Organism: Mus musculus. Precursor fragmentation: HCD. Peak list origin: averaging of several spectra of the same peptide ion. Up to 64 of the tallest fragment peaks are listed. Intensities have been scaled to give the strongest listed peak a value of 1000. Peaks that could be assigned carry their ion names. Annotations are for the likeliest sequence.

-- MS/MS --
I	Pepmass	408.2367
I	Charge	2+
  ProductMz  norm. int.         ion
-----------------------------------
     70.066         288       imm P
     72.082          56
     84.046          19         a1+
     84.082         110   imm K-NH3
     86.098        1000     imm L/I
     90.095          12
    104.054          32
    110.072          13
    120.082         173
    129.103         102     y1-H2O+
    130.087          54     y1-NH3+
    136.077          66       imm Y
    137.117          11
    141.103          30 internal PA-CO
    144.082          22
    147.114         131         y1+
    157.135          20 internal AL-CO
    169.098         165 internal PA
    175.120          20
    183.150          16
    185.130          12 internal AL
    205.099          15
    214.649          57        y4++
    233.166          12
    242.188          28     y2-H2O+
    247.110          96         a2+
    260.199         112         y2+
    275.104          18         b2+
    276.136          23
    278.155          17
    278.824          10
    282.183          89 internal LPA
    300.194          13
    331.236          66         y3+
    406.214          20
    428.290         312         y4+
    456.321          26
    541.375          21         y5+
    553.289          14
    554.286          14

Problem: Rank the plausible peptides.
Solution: Q(pyro)YLPALK - confident